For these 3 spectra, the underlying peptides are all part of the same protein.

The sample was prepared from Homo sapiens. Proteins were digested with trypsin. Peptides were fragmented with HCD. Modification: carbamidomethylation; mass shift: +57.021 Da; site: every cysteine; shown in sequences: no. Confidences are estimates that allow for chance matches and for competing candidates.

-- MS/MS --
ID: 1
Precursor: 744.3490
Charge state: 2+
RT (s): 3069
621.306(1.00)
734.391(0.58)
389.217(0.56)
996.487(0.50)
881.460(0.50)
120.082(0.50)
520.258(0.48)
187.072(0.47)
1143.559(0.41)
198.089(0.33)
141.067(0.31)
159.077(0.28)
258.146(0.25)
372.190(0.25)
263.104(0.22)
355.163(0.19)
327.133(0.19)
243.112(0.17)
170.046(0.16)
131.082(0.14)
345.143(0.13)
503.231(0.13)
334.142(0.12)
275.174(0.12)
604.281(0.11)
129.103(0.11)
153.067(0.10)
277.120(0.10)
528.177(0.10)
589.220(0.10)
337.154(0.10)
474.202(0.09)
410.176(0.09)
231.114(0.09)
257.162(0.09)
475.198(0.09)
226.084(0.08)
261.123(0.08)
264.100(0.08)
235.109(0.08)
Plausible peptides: {"GTGEFDFLTMNQK": 0.99}
Matched peaks: 275.174 (y2); 389.217 (y3); 520.258 (y4); 621.306 (y5); 734.391 (y6); 881.460 (y7); 996.487 (y8); 1143.559 (y9); 159.077 (b2); 345.143 (b4); 129.103 (y1-H2O); 257.162 (y2-H2O); 258.146 (y2-NH3); 372.190 (y3-NH3); 503.231 (y4-NH3); 604.281 (y5-NH3); 141.067 (b2-H2O); 198.089 (b3-H2O); 327.133 (b4-H2O); 474.202 (b5-H2O); 131.082 (a2); 187.072 (int GE); 235.109 (int FD-CO); 243.112 (int NQ); 263.104 (int FD); 277.120 (int EF); 334.142 (int GEF); 410.176 (int FDF); 475.198 (int TMNQ); 120.082 (immonium F)

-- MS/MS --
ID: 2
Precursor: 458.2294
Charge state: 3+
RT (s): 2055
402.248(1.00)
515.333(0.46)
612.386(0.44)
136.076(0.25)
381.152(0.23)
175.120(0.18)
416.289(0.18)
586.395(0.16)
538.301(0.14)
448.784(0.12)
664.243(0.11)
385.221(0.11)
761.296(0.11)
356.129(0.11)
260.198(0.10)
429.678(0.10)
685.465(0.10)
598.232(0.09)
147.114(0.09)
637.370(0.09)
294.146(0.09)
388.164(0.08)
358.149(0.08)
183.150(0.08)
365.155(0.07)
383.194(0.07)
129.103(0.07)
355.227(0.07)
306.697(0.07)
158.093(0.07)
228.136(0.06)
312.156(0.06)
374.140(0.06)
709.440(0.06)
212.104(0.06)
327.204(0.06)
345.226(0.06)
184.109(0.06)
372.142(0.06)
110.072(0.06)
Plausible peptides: {"YSHM[+15.9949]EPPLGGLR": 0.99}
Matched peaks: 175.120 (y1); 345.226 (y3); 402.248 (y4); 515.333 (y5); 612.386 (y6); 306.697 (y6²⁺); 709.440 (y7); 355.227 (y7²⁺); 388.164 (b3); 664.243 (b5); 761.296 (b6); 381.152 (b6²⁺); 429.678 (b7²⁺); 158.093 (y1-NH3); 385.221 (y4-NH3); 228.136 (int LGG); 356.129 (int M[+15.9949]EP-H2O); 374.140 (int M[+15.9949]EP); 110.072 (immonium H); 136.076 (immonium Y)

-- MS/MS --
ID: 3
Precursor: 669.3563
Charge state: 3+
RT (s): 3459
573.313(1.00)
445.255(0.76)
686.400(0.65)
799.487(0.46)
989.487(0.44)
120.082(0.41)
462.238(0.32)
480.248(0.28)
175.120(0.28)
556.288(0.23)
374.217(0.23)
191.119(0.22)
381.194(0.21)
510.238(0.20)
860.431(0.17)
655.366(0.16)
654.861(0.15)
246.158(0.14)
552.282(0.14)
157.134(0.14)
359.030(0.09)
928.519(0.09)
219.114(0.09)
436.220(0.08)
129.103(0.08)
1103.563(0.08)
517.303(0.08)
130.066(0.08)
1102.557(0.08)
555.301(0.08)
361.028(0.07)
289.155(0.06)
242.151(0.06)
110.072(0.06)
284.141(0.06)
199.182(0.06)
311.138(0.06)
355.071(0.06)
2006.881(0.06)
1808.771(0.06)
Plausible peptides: {"AFPPPSTPPWELLQAQAR": 0.99}
Matched peaks: 175.120 (y1); 246.158 (y2); 374.217 (y3); 445.255 (y4); 573.313 (y5); 686.400 (y6); 799.487 (y7); 928.519 (y8); 654.861 (y11²⁺); 219.114 (b2); 556.288 (y5-NH3); 191.119 (a2); 242.151 (int LQ); 284.141 (int PW); 381.194 (int PPW); 480.248 (int PPPST); 510.238 (int PPWE); 120.082 (immonium F); 655.366 (y11²⁺ isotope)

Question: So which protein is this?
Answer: Stabilizer of axonemal microtubules 5 (SAXO5, Q8NA69).

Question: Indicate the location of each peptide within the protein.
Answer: AFPPPSTPPWELLQAQAR (85-102), GTGEFDFLTMNQK (400-412), YSHMEPPLGGLR (434-445).

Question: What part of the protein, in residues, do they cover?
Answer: Of 505 residues, they cover 43 (9%).